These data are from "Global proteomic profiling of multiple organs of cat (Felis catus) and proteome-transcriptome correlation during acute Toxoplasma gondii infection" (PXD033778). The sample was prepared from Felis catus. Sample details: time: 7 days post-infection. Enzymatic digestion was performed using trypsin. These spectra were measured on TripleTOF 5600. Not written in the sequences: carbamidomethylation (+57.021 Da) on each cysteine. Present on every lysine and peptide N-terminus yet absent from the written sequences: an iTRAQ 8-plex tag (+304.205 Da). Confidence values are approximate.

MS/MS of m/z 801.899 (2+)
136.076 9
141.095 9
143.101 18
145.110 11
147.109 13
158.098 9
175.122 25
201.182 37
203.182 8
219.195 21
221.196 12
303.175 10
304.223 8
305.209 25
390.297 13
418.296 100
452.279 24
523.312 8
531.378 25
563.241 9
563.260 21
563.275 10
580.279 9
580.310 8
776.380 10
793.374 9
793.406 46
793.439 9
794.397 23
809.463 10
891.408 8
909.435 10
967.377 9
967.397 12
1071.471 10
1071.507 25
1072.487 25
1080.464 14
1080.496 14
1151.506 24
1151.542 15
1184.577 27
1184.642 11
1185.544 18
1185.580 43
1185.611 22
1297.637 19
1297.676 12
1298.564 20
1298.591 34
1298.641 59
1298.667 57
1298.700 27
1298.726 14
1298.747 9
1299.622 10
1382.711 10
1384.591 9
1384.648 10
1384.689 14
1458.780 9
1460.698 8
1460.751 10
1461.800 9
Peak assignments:
y1 175.12
y2 303.18
y4 563.26
y8 967.40
y9 1080.50
y10 1151.51
b1 452.28
b2 523.31
prec-NH3^2+ 793.37
cleaved tag 305.21
Interpretation: FALSAMDMEQR
ID confidence: 90%
Competing matches: -
Modifications: only the fixed ones | Molecular formula: C61[13C]7H111N18[15N]O21S2 | Cleavages seen: 6 of 10 | Neutral mass: 1601.783 Da | Residues the ladder does not order: S4-D7, M8-E9